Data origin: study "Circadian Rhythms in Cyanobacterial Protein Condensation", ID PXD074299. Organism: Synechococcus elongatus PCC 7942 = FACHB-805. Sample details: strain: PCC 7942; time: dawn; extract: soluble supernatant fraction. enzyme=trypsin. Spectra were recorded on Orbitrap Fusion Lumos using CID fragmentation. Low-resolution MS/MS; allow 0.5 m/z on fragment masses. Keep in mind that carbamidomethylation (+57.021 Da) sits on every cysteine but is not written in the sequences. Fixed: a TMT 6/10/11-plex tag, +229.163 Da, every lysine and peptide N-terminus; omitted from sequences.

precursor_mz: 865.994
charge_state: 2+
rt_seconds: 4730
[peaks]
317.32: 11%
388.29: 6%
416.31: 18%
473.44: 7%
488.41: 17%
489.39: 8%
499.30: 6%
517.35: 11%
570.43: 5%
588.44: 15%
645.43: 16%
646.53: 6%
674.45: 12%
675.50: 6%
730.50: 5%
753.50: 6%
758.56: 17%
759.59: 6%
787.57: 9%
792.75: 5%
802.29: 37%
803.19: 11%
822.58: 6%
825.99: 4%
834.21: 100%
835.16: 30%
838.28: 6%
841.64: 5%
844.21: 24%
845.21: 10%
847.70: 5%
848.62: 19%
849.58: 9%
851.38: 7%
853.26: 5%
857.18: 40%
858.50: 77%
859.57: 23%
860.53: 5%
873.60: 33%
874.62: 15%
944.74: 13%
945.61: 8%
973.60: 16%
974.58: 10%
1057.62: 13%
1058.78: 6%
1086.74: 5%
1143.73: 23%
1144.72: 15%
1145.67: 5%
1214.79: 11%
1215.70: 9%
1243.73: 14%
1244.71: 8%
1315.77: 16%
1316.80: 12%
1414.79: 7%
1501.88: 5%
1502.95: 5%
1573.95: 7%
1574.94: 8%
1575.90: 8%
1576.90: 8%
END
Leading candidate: SVTAGIDAIGEVTIR - 99%
PTMs: only the fixed ones | Molecular formula: C72[13C]4H132N19[15N]O25 | Share of listed intensity explained: 60% | Bonds covered: 10 of 14 | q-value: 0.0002 | Precursor neutral mass: 1729.973 Da | Order not shown by the fragments: G10-E11, V12-R15
Identified fragments: 858.50 is y8, 857.18 is p-H2O++, 873.60 is b7, 1143.73 is y11, 859.57 is y8 isotope, 416.31 is b2, 488.41 is y4, 758.56 is b6, 973.60 is y9, 1315.77 is y13, 645.43 is b5, 588.44 is b4, 874.62 is b7 isotope, 1144.72 is y11 isotope, 1243.73 is b11, 1057.62 is b9, 944.74 is b8, 674.45 is y6, 1316.80 is y13 isotope, 1214.79 is y12, 517.35 is b3, 317.32 is b1, 974.58 is y9 isotope, 1215.70 is y12 isotope, 787.57 is y7, 945.61 is b8 isotope, 1244.71 is b11 isotope, 1414.79 is y14, 1058.78 is b9 isotope, 675.50 is y6 isotope, 646.53 is b5 isotope, 388.29 is a2, 499.30 is b3-H2O, 759.59 is b6 isotope, 730.50 is a6, 570.43 is b4-H2O, 841.64 is y8-NH3